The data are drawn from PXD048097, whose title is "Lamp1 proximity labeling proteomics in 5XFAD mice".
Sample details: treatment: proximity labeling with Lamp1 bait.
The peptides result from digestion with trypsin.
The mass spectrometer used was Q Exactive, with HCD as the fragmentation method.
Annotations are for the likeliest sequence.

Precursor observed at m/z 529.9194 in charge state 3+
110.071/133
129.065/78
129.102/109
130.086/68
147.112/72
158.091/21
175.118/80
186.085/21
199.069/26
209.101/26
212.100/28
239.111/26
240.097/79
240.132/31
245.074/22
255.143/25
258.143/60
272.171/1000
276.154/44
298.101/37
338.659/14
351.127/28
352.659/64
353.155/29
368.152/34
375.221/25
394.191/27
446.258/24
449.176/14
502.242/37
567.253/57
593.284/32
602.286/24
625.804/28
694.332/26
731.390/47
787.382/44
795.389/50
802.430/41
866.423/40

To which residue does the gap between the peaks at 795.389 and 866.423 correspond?
Spacing 71.034 -> alanine (A), residue mass 71.037.

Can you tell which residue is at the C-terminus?
Lysine, K.

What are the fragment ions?
110.071  Imm-H
129.102  y1-H2O+
240.097  b2-NH3+
147.112  y1+
130.086  y1-NH3+
352.659  b6-H2O++
258.143  y2-H2O+
567.253  b5-H2O+
795.389  y7+
731.390  y7-CH4SO+
276.154  y2+
802.430  y8-CH4SO+
866.423  y8+
502.242  y9++
368.152  b3-NH3+
593.284  y11-H2O++
353.155  b6-NH3++
239.111  b2-H2O+
694.332  y6+
375.221  y3+
602.286  y11++
446.258  y4+

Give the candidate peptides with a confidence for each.
QQQAEHATTM(ox)AVEK
Match probability: 0.99

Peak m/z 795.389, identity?
Assignment for m/z 795.389: y7+, i.e. the last 7 residues (TTMAVEK), charge 1+.